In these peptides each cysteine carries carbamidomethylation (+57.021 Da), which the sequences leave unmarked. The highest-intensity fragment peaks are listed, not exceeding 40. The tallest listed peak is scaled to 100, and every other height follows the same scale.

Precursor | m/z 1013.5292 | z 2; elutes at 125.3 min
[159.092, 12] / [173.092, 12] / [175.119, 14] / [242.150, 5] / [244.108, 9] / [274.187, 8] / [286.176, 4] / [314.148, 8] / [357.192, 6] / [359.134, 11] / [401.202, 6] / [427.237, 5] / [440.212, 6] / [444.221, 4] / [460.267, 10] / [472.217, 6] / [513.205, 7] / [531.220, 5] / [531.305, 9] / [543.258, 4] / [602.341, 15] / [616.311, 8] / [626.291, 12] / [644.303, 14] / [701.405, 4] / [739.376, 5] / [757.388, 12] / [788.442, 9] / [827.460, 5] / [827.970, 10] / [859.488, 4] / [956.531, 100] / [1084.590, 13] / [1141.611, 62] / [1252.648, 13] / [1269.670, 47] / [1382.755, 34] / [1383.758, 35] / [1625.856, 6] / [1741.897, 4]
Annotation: y1 +R = 175.12, y2 +V = 274.19, y3 +W = 460.27, y4 +A = 531.31, y5 +A = 602.34, y6 +V = 701.41, y7 +S = 788.44, y9 +PA = 956.53, y10 +Q = 1084.59, y11 +G = 1141.61, y12 +Q = 1269.67, y13 +L = 1382.76, y15 +GW = 1625.86, b2 +TA = 173.09, b3 +L = 286.18, b4 +D = 401.20, b6 +GW = 644.30, b7 +L = 757.39, y12-NH3 = 1252.65, b5-H2O = 440.21, b6-H2O = 626.29, b7-H2O = 739.38, a6 = 616.31, int LQ = 242.15, int GW = 244.11, int QGQ = 314.15, int GWL = 357.19, int DGW = 359.13, int LDGW = 472.22, immonium W = 159.09, y13 13C = 1383.76
Best match: TALDGWLQGQPASVAAWVR (prob. 99%)
Formula: C92H140N26O26
Calculated monoisotopic mass: 2025.0432 Da
Precursor error: +0.3 ppm
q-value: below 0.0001
Protein: Cytosol aminopeptidase family protein (SPO3717, Q5LM47)
Position in protein: 21-39
Taxon: Ruegeria pomeroyi
Observed mass: 2025.044 Da

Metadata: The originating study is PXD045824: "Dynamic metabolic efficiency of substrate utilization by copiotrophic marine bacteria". The study covers Alteromonas macleodii and Ruegeria pomeroyi DSS-3. Protein extracts, tryptic digest; trap and C18 Reprosil-Gold nanoLC column, 190 min formic acid/acetonitrile gradient; Orbitrap Fusion, orbitrap MS1 at 240000 resolution, data-dependent ion-trap MS/MS, label-free. Cleaved with trypsin. Note that the instrument was Orbitrap Fusion.